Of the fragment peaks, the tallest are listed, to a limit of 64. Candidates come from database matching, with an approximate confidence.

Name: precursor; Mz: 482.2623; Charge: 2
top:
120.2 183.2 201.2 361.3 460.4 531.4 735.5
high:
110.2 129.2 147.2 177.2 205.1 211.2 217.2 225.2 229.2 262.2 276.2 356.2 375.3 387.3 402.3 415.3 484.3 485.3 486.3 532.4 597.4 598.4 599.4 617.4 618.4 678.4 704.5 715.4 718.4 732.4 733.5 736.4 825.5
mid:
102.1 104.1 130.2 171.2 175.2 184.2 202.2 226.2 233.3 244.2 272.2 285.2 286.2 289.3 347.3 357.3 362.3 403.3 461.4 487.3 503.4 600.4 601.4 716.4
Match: EVGFAVVDK (0.99)
Elemental formula: C44H70N10O14 | Theoretical neutral mass: 962.5073 Da | Mass error: +2.9 ppm | Matched intensity: 50% | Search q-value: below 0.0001 | Organism: Nitrosopumilus maritimus | Precursor neutral mass: 962.510 Da | Residues the ladder does not order: E1-V2
Peak assignments: 102.1 a1+, 120.2 immonium F, 129.2 y1-H2O+, 147.2 y1+, 201.2 a2+, 211.2 b2-H2O+, 229.2 b2+, 244.2 y2-H2O+, 262.2 y2+, 286.2 b3+, 361.3 y3+, 362.3 y3+ 13C, 415.3 b4-H2O+, 460.4 y4+, 461.4 y4+ 13C, 531.4 y5+, 532.4 y5+ 13C, 678.4 y6+, 718.4 y7-NH3+, 735.5 y7+, 736.4 y7+ 13C

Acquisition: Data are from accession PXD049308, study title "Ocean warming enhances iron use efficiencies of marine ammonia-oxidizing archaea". Sample organism: Nitrosopumilus maritimus SCM1. The sample: strain: SCM1; material: whole cells; medium: trace metal clean medium with 1 mM ammonia. Digested with trypsin. Analysis was carried out on Orbitrap Fusion. Low-resolution MS/MS; allow 0.5 m/z on fragment masses.